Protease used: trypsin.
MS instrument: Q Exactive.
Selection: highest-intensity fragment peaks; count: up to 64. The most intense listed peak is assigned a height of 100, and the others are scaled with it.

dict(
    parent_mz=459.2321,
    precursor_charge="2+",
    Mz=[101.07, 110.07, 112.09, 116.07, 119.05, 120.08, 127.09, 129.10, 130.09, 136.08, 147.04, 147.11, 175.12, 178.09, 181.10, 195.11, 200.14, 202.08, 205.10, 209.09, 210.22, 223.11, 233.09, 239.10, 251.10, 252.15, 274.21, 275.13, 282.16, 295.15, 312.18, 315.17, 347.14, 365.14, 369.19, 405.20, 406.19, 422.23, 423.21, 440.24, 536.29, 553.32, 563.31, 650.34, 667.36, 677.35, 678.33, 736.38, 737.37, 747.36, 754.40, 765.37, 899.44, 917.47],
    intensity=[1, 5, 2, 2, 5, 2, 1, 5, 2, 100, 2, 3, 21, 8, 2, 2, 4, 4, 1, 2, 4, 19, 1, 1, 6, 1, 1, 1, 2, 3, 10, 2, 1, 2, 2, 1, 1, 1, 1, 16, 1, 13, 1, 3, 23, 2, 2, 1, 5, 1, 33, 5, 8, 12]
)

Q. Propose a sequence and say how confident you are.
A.
- YSNLQHR: very strong, 99%

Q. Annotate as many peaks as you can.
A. {"101.07": "immonium Q", "110.07": "immonium H", "112.09": "immonium R-NH3", "136.08": "immonium Y", "175.12": "y1", "202.08": "int(SN)", "223.11": "a2", "233.09": "b2-H2O", "251.10": "b2", "295.15": "y2-NH3", "312.18": "y2", "315.17": "int(SNL)", "347.14": "b3-H2O", "365.14": "b3", "369.19": "y6-NH3^2", "422.23": "y3-H2O", "423.21": "y3-NH3", "440.24": "y3", "536.29": "y4-NH3", "553.32": "y4", "650.34": "y5-NH3", "667.36": "y5", "736.38": "y6-H2O", "737.37": "y6-NH3", "754.40": "y6"}

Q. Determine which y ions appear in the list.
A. y1, y2, y3, y4, y5 and y6.

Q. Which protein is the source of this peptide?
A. Cysteine--tRNA ligase (cysS, Q06752), residues 323 to 329.

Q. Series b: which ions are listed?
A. b2 and b3.

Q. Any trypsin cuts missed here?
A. None were missed.